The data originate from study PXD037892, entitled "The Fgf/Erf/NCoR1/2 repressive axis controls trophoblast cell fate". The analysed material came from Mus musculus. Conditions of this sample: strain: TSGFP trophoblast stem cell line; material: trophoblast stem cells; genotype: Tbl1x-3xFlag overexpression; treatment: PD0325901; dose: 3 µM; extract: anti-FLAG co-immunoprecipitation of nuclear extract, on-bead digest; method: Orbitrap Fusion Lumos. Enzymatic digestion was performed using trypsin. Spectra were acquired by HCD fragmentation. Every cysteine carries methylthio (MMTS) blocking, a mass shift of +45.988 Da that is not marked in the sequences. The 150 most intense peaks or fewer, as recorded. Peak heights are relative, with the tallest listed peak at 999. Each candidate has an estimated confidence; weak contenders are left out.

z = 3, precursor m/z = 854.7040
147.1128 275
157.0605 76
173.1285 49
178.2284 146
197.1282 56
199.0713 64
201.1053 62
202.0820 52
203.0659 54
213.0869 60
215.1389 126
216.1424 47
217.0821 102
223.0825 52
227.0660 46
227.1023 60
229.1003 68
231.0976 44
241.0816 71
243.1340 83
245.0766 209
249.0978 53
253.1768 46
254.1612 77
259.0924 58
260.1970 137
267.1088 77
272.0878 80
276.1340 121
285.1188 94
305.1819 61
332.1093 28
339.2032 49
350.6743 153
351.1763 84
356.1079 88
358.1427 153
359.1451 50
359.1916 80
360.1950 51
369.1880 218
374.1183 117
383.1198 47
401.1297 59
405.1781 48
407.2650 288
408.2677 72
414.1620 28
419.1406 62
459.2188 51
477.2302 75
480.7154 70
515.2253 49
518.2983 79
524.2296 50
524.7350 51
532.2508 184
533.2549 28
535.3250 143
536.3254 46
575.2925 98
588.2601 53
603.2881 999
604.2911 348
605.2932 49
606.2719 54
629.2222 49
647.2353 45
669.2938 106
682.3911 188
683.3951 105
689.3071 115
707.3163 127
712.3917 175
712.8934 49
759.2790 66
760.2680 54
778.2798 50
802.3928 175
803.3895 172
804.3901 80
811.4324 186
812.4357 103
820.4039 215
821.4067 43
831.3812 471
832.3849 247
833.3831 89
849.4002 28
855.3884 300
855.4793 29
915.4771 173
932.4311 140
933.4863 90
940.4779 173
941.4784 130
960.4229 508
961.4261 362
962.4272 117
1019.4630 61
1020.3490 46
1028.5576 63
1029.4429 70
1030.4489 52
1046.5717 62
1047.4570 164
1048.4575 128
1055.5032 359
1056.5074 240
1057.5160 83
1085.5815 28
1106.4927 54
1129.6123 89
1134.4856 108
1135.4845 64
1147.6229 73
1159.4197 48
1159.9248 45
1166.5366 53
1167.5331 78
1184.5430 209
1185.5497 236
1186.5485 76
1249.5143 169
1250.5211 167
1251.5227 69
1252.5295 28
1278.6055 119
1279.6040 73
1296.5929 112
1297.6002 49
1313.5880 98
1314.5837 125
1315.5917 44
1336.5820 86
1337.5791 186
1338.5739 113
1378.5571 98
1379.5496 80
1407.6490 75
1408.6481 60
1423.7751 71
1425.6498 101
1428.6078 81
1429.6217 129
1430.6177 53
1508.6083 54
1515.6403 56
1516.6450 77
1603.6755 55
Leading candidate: RPDYAPMESSDEEDEEFQFIK
Match probability: 99%
Modifications: none | Molecular formula: C111H160N26O42S | Theoretical neutral mass: 2561.0904 Da | Precursor error: -0.1 ppm | Cleavages seen: 19 of 20 | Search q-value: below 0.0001 | From protein: Microfibrillar-associated protein 1A (Mfap1a, C0HKD8) | Location: 44-64 | Organism: Mus musculus | Measured neutral mass: 2561.090 Da
Explained peaks: 147.11 [y1 +K]; 260.20 [y2 +I]; 407.27 [y3 +F]; 535.33 [y4 +Q]; 682.39 [y5 +F]; 811.43 [y6 +E]; 940.48 [y7 +E]; 1055.50 [y8 +D]; 1184.54 [y9 +E]; 1313.59 [y10 +E]; 1428.61 [y11 +D]; 1515.64 [y12 +S]; 254.16 [b2 +RP]; 369.19 [b3 +D]; 532.25 [b4 +Y]; 603.29 [b5 +A]; 350.67 [b6++ +P]; 831.38 [b7 +M]; 960.42 [b8 +E]; 480.72 [b8++]; 1047.46 [b9 +S]; 524.23 [b9++]; 1134.49 [b10 +S]; 1249.51 [b11 +D]; 1378.56 [b12 +E]; 518.30 [y4-NH3]; 1166.54 [y9-H2O]; 515.23 [b4-NH3]; 1029.44 [b9-H2O]; 575.29 [a5]; 803.39 [a7]; 932.43 [a8]; 1019.46 [a9]; 1106.49 [a10]; 199.07 [int. ES-H2O]; 201.11 [int. PM-CO]; 203.07 [int. SD]; 213.09 [int. PD]; 217.08 [int. ES]; 227.07 [int. DE-H2O]; 229.10 [int. PM]; 231.10 [int. EE-CO]; 241.08 [int. EE-H2O]; 245.08 [int. DE]; 259.09 [int. EE]; 276.13 [int. FQ]; 332.11 [int. SDE]; 356.11 [int. DEE-H2O]; 358.14 [int. PME]; 374.12 [int. DEE]; 405.18 [int. EFQ]; 419.14 [int. ESSD]; 647.24 [int. PMESSD]; 351.18 [b6++ isotope]; 359.15 [int. PME isotope]; 408.27 [y3 isotope]; 524.74 [b9++ isotope]; 533.25 [b4 isotope]; 536.33 [y4 isotope]; 604.29 [b5 isotope]; 605.29 [b5 2nd isotope]; 683.40 [y5 isotope]; 804.39 [a7 isotope]; 812.44 [y6 isotope]; 832.38 [b7 isotope]; 833.38 [b7 2nd isotope]; 941.48 [y7 isotope]; 961.43 [b8 isotope]; 962.43 [b8 2nd isotope]; 1030.45 [b9-H2O isotope]; 1048.46 [b9 isotope]; 1056.51 [y8 isotope]; 1057.52 [y8 2nd isotope]; 1135.48 [b10 isotope]; 1185.55 [y9 isotope]; 1186.55 [y9 2nd isotope]; 1250.52 [b11 isotope]; 1251.52 [b11 2nd isotope]; 1252.53 [b11 3rd isotope]; 1314.58 [y10 isotope]; 1315.59 [y10 2nd isotope]; 1379.55 [b12 isotope]; 1429.62 [y11 isotope]; 1430.62 [y11 2nd isotope]; 1516.65 [y12 isotope]